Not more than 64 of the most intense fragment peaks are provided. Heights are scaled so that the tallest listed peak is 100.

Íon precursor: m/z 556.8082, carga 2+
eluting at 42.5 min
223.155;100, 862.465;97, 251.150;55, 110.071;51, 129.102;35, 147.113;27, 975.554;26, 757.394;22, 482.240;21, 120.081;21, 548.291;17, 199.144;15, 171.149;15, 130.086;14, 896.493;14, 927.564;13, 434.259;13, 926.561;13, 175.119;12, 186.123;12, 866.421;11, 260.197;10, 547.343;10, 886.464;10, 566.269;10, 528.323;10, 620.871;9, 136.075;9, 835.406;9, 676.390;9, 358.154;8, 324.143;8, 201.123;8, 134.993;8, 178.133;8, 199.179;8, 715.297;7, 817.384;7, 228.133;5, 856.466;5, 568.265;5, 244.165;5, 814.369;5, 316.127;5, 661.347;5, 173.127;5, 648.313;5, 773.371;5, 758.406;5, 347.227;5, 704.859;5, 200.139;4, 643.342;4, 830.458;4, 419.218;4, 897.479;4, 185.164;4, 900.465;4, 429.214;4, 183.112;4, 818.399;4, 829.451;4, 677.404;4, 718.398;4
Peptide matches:
- HIWELSSIK, probability 99%
PTMs: none; Monoisotopic mass: 1111.6026 Da; Matched intensity: 60%; Bonds covered: 8 of 8; Organism: Homo sapiens
Ions assigned: 110.071: Imm-H, 129.102: y1-H2O, 130.086: y1-NH3, 147.113: y1, 173.127: int. LS-CO, 183.112: int. LS-H2O, 201.123: int. LS, 223.155: a2, 251.150: b2, 260.197: y2, 316.127: int. WE, 347.227: y3, 419.218: b3-H2O, 429.214: int. IWE, 434.259: y4, 547.343: y5, 548.291: precursor-NH3++, 566.269: b4, 661.347: b5-H2O, 676.390: y6, 835.406: b7-H2O, 862.465: y7, 975.554: y8

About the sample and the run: The analysed material came from Homo sapiens. The method of fragmentation was HCD.